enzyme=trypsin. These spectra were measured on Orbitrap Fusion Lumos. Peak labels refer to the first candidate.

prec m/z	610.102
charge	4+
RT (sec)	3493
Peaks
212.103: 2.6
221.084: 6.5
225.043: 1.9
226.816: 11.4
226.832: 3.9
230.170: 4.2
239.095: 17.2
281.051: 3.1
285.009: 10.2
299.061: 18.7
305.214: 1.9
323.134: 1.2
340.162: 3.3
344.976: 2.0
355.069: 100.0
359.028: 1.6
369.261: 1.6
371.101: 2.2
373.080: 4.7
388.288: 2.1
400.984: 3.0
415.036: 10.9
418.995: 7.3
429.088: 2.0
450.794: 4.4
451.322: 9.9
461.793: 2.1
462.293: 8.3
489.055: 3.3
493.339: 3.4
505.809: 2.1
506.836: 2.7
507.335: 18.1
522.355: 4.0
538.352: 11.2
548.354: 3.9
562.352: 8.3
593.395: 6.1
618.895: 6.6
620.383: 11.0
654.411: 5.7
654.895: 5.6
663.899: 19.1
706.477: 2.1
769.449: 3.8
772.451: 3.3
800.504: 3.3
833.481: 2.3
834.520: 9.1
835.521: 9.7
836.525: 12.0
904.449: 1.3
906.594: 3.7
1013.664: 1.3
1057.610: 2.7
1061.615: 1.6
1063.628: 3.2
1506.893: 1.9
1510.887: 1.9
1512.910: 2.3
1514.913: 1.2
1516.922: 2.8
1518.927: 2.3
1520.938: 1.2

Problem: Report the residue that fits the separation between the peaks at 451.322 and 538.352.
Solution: The gap is 87.030, which matches serine (S), residue mass 87.032.

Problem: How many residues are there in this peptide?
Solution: Residues: 13.

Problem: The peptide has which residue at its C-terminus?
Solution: K (lysine).

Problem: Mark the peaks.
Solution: y1 (451.322) | y2 (538.352) | y4 (772.451) | b1++ (369.261) | b2++ (450.794) | b3 (1013.664) | b3++ (507.335) | b5++ (620.383) | b6++ (663.899) | b8++ (769.449) | b9++ (833.481) | b6-H2O++ (654.895) | internal-PNQ (340.162) | whole tag (305.214)

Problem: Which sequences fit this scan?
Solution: (+304.21)-K(+304.21)YLPESPNQYASK(+304.21) [99%]

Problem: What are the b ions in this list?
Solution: b1, b2, b3, b5, b6, b8 and b9.

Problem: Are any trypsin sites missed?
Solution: 1 skipped, after K1.

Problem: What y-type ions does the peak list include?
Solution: y1, y2 and y4.

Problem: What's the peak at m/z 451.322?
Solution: For m/z 451.322, the assignment is y1: the last residue (K), charge 1+.